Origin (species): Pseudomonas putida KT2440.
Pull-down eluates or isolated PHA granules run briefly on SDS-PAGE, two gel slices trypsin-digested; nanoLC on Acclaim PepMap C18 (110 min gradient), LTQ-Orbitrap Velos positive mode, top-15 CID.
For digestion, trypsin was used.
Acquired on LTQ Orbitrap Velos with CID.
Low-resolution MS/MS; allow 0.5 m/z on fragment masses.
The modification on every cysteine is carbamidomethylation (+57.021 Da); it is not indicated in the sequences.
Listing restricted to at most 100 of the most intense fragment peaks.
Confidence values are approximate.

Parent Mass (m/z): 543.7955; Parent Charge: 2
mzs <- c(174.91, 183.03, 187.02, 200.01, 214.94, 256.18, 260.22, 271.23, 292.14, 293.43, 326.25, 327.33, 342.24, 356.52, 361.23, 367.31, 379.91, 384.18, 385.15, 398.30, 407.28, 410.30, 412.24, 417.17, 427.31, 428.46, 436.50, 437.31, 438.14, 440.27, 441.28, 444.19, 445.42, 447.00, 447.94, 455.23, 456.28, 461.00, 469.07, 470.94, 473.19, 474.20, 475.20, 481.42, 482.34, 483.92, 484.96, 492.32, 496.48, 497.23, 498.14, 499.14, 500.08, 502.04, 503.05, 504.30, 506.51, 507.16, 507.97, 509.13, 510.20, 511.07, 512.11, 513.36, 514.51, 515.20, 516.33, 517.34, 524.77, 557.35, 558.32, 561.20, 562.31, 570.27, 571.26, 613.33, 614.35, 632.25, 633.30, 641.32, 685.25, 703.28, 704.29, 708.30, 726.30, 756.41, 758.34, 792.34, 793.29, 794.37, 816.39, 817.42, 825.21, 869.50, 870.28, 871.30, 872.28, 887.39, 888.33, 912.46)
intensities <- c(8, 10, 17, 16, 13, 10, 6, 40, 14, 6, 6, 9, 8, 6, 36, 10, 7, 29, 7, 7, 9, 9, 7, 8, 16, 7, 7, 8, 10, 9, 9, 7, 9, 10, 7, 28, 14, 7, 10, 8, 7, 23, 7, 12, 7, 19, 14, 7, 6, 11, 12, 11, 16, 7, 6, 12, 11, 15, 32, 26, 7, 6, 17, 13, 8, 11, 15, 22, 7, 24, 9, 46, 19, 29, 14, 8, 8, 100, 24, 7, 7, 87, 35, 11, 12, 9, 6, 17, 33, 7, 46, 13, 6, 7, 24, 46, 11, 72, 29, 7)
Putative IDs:
* AQALAASLGER [99%]
Mods: none | Chemical formula: C45H79N15O16 | Calculated mass: 1085.5829 Da | Precursor error: -6.0 ppm | Bonds covered: 8 of 10 | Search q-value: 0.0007 | Protein match: P-type Zn(2+) transporter (cadA-III, Q88CP1) | Residues: 473-483 | Species: Pseudomonas putida | Neutral mass: 1085.576 Da
Peak annotations: 174.91 is y1 | 183.03 is b2-NH3 | 200.01 is b2 | 271.23 is b3 | 361.23 is y3 | 384.18 is b4 | 385.15 is b4 isotope | 438.14 is b5-NH3 | 444.19 is y9++ | 455.23 is b5 | 474.20 is y4 | 475.20 is y4 isotope | 561.20 is y5 | 562.31 is y5 isotope | 613.33 is b7 | 632.25 is y6 | 633.30 is y6 isotope | 685.25 is y7-H2O | 703.28 is y7 | 704.29 is y7 isotope | 708.30 is b8-H2O | 726.30 is b8 | 816.39 is y8 | 817.42 is y8 isotope | 869.50 is y9-H2O | 887.39 is y9 | 888.33 is y9 isotope | 912.46 is b10